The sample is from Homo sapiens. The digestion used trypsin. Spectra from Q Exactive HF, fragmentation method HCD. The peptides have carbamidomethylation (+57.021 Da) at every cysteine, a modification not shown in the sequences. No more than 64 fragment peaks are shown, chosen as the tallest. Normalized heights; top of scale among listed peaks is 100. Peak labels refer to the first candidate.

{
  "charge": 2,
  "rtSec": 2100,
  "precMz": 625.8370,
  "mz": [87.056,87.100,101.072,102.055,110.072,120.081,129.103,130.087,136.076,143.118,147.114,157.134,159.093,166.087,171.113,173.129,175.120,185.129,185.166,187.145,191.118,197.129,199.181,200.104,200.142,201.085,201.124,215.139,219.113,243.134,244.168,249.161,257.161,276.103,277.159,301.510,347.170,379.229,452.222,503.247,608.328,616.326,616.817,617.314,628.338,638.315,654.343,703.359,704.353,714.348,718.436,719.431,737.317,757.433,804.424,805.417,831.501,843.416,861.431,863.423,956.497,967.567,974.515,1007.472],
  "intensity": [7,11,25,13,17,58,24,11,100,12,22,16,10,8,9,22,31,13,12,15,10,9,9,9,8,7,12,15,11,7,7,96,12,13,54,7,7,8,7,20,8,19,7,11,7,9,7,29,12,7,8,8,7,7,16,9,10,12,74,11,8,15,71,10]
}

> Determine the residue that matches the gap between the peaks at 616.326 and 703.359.
For a gap of 87.033, the match is serine (S), with residue mass 87.032.

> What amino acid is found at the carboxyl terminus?
Cysteine (C).

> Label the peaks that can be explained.
Imm-Y 136.076 | internal LG-28 143.118 | internal LA-28 157.134 | internal LG 171.113 | internal SL-28 173.129 | internal LA 185.129 | internal SL 201.124 | a2 249.161 | y2 276.103 | b2 277.159 | y4 503.247 | y5 616.326 | y6 703.359 | y8-18 843.416 | y8 861.431 | y9-18 956.497 | y9 974.515

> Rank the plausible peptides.
1. YLLGTSLARPC (confidence 0.99)

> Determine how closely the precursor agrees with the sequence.
The m/z calculates to 625.8317, so the error is +8.4 ppm.

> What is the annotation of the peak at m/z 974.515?
The m/z 974.515 peak is y9, meaning the last 9 residues (LGTSLARPC), charge 1+.

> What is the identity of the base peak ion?
m/z 136.076 represents Imm-Y, namely the immonium ion of tyrosine.